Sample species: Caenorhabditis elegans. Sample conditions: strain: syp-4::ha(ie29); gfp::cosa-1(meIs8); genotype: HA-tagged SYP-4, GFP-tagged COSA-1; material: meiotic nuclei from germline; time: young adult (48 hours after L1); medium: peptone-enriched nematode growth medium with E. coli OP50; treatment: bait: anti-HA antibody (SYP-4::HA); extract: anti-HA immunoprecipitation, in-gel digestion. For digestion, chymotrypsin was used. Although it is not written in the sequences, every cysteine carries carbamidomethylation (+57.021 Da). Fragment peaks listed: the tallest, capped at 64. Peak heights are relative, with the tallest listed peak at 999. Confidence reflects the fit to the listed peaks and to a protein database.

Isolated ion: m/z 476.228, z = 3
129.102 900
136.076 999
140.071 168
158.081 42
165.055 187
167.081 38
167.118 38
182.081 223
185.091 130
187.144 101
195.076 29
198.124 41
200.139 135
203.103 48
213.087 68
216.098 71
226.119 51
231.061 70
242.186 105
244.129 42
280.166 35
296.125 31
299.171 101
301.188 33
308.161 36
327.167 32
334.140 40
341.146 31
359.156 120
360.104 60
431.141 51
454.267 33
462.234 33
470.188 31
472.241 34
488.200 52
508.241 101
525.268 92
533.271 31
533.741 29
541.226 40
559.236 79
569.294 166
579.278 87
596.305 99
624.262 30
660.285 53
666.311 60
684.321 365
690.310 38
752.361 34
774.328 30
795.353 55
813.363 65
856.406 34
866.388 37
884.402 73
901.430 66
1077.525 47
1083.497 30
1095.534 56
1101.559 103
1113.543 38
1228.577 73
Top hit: ETLKDDEAKTNY (prob. 0.90)
Mods: none
Chemical formula: C60H95N15O25
Calculated mass: 1425.6624 Da
Explained intensity: 54%
Bonds covered: 5 of 11
From protein: DnaJ homolog dnj-2 (dnj-2, Q17433)
Position in protein: 90-101
Species: Caenorhabditis elegans
Measured neutral mass: 1425.662 Da
Order not shown by the fragments: E1-L3, K4-E7, K9-T10
Peak annotations: Imm-Y 136.08; y1 182.08; internal AK 200.14; a2 203.10; b2-H2O 213.09; internal TN 216.10; internal DD 231.06; internal LK 242.19; internal KD 244.13; y2 296.13; internal AKT 301.19; internal KDD 359.16; internal DDE 360.10; internal DDEA 431.14; b4-H2O 454.27; internal LKDD 472.24; internal KDDE 488.20; y4-NH3 508.24; y4 525.27; y9-NH3^2 533.74; b5-H2O 569.29; y5-NH3 579.28; y5 596.31; b6-H2O 684.32; b7-H2O 813.36; b8-H2O 884.40; y9 1083.50; b10-H2O 1113.54; b11-NH3 1228.58